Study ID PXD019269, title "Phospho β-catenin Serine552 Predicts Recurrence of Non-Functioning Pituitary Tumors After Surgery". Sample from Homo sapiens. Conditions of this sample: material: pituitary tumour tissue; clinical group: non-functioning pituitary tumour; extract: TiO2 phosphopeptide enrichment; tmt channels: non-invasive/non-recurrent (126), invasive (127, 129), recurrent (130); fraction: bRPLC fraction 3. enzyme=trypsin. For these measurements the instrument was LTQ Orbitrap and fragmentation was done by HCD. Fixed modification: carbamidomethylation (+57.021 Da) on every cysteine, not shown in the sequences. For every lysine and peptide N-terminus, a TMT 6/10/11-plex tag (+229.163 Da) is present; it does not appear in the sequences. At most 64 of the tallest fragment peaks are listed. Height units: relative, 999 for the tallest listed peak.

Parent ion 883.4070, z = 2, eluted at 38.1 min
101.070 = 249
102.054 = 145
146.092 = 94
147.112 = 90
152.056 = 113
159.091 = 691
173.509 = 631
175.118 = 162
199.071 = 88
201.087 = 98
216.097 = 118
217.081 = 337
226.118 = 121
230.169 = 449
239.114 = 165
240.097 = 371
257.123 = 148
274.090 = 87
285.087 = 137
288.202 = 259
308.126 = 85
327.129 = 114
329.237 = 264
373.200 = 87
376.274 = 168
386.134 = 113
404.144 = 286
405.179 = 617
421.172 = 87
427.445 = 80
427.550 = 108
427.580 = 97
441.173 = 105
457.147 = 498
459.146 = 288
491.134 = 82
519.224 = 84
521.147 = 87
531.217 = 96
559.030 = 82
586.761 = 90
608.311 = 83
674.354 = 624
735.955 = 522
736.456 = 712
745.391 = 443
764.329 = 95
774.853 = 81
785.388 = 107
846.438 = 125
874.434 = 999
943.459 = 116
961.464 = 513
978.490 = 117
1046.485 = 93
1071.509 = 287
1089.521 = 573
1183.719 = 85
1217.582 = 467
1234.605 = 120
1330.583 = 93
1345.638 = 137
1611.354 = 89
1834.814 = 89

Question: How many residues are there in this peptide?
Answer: 13 residues.

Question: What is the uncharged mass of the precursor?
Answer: M = (m/z − 1.00728) × 2 = 1764.799 Da.

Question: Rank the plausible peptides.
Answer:
1. VSEEAESQQQWDT | 99%

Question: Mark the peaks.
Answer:
| m/z | ion |
|---|---|
| 421.172 | y3 |
| 329.237 | b1 |
| 674.354 | b4 |
| 745.391 | b5 |
| 874.434 | b6 |
| 961.464 | b7 |
| 1089.521 | b8 |
| 1217.582 | b9 |
| 1345.638 | b10 |
| 102.054 | y1-H2O |
| 217.081 | y2-H2O |
| 531.217 | y4-H2O |
| 943.459 | b7-H2O |
| 1071.509 | b8-H2O |
| 846.438 | a6 |
| 101.070 | imm(Q) |
| 159.091 | imm(W) |
| 230.169 | cleaved tag |

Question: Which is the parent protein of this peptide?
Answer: Spectrin beta chain, non-erythrocytic 1 (SPTBN1, Q01082), residues 2109 to 2121.